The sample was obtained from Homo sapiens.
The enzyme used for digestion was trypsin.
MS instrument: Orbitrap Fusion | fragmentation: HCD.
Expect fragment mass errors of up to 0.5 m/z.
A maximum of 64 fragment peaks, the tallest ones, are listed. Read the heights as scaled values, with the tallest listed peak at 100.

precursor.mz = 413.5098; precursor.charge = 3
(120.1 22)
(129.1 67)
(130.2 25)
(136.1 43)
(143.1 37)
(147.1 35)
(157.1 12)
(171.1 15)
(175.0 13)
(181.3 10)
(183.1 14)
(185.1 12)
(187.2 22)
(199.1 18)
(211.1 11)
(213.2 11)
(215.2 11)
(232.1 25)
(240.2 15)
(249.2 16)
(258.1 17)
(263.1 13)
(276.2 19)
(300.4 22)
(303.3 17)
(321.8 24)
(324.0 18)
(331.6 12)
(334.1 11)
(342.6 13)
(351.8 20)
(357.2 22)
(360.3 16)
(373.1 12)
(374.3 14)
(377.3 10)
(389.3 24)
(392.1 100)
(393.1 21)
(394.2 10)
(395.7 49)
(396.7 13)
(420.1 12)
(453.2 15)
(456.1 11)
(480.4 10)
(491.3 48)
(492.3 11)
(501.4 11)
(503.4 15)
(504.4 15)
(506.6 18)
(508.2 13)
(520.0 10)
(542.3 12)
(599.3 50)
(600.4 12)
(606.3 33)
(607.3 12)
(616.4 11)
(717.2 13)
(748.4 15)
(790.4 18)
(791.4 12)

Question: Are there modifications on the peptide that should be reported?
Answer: Yes. On the peptide: oxidation on M5 and carbamidomethylation on C9.

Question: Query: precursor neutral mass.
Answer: Computed: 1237.508 Da. Method: (m/z − 1.00728) × 3.

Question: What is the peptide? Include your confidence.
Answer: LGADM(+15.99)EDVC(+57.02)GR (secure, 99%)

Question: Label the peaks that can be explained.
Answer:
a2: 143.1
y1-18: 157.1
b2: 171.1
y2: 232.1
b4: 357.2
y3: 392.1
y3 iso1: 393.1
y4: 491.3
y4 iso1: 492.3
b9(2+): 504.4
y5: 606.3
y5 iso1: 607.3

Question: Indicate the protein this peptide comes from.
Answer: Apolipoprotein E (APOE, P02649), residues 122 to 132.

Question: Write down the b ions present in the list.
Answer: b2, b4 and b9.

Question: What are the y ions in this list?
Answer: y2, y3, y4 and y5.

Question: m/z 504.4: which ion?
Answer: At m/z 504.4: b9(2+), corresponding to the first 9 residues (LGADMEDVC), charge 2+.